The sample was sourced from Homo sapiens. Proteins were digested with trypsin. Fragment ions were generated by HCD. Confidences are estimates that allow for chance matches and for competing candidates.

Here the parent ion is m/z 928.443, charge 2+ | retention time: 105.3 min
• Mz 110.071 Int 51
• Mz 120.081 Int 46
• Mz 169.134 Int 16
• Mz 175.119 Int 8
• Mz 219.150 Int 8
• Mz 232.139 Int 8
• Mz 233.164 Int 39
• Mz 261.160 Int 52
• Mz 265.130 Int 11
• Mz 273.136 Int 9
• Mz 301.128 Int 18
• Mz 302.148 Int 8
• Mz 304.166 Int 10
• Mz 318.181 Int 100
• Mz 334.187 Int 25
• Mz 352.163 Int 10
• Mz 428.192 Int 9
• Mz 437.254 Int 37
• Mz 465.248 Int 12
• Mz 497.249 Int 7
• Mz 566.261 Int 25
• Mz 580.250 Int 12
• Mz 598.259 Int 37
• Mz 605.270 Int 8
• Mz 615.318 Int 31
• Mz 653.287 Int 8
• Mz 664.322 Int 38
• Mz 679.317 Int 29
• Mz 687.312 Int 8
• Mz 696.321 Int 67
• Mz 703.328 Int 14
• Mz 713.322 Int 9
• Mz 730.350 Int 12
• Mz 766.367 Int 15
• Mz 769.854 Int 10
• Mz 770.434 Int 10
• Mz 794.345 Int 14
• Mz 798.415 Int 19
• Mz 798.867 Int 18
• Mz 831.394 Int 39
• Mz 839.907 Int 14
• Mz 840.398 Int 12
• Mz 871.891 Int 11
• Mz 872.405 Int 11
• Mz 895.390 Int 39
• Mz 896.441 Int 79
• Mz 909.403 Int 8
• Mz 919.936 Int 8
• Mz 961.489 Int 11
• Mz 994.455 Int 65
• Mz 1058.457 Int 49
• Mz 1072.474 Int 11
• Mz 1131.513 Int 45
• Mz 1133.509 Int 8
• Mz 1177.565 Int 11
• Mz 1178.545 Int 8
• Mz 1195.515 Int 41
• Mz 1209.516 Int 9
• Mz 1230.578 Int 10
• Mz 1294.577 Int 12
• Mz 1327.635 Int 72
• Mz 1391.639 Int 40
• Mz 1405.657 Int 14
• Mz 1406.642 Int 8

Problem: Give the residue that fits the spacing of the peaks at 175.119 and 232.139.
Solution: For a gap of 57.020, the match is glycine (G), with residue mass 57.021.

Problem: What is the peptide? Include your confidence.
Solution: IFGFPVHYTDVSNM(+15.99)GR
Confidence: almost certain

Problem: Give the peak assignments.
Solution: imm. H (110.071); imm. F (120.081); y1 (175.119); y2 (232.139); a2 (233.164); b2 (261.160); internal-HY-CO (273.136); internal-HY (301.128); internal-GFP (302.148); b3 (318.181); internal-PVH (334.187); internal-FGF (352.163); a4 (437.254); b4 (465.248); internal-PVHY (497.249); y10-CH4SO^2 (566.261); y5 (580.250); y10^2 (598.259); y6-CH4SO (615.318); y12-CH4SO^2 (664.322); y6 (679.317); y12-H2O^2 (687.312); y12^2 (696.321); internal-PVHYTD (713.322); b13-H2O^2 (730.350); y13^2 (769.854); y7 (794.345); y8-CH4SO (831.394); y15^2 (871.891); y8 (895.390); parent-CH4SO^2 (896.441); parent-NH3^2 (919.936); b8 (961.489); y9-CH4SO (994.455); y9 (1058.457); y10-CH4SO (1131.513); b10 (1177.565); y10 (1195.515); y11-CH4SO (1230.578); y11 (1294.577); y12-CH4SO (1327.635); y12 (1391.639)

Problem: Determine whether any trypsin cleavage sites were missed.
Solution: None.

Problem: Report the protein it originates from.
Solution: DNA (cytosine-5)-methyltransferase 3B (DNMT3B, Q9UBC3), residues 808 to 823.

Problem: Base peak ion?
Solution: The peak at m/z 318.181 belongs to b3, i.e. the first 3 residues (IFG), charge 1+.